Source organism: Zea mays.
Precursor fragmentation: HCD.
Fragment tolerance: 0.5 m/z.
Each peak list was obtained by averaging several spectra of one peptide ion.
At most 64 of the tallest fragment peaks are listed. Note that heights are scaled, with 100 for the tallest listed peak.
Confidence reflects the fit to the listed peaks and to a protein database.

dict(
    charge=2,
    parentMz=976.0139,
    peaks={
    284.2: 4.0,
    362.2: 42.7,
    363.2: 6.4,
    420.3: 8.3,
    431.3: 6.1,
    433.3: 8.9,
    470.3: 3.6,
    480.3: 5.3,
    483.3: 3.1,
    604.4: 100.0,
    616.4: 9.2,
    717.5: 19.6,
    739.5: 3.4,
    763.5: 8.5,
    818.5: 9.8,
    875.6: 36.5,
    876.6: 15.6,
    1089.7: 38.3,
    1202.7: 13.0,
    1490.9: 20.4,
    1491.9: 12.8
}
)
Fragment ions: y3 +C(cam)LK (420.3), y5 +PS (604.4), y6 +L (717.5), y7 +T (818.5), y8 +G (875.6), y10 +LT (1089.7), y11 +L (1202.7), y14 +SSN (1490.9), b3 +FVD (362.2), a4 (433.3), b3+i (363.2), y8+i (876.6), y14+i (1491.9)
Proposed peptide: FVDVSSNLLTGTLPSC(cam)LK, probability 99%
Formula: C86H143N21O28S; Theoretical neutral mass: 1950.0132 Da; Cleavages seen: 9 of 17; Order not shown by the fragments: F1-D3, S5-N7, L9-T10, P14-S15, C16-K18